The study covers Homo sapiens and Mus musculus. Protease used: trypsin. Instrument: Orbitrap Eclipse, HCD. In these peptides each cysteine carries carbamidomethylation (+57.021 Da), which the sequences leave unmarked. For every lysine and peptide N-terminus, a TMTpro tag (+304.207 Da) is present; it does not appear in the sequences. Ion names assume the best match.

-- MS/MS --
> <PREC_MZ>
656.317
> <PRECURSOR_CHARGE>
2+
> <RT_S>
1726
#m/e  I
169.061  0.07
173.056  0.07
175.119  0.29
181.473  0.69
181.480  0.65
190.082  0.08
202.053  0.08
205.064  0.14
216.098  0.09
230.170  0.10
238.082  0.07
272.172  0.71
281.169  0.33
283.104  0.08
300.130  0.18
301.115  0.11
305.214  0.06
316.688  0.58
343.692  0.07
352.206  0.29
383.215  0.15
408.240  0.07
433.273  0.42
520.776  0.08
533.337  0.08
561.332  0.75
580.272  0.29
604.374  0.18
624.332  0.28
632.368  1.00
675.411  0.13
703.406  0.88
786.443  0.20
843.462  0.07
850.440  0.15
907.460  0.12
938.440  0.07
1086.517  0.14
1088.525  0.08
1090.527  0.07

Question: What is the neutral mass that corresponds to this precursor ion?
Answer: In daltons, 1310.619, from (m/z − 1.00728) × 2.

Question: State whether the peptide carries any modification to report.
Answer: Yes, modified as follows: oxidation on M5.

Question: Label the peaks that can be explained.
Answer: {"173.06": "y2-NH3", "190.08": "y2", "300.13": "y3-H2O", "301.12": "y3-NH3", "305.21": "tag ion", "433.27": "b1", "533.34": "a2", "561.33": "b2", "604.37": "a3", "632.37": "b3", "675.41": "a4", "703.41": "b4", "786.44": "b5-CH4SO", "843.46": "b6-CH4SO", "850.44": "b5", "907.46": "b6"}

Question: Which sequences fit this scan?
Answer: QQAAM[Oxidation]GSQGN, almost certain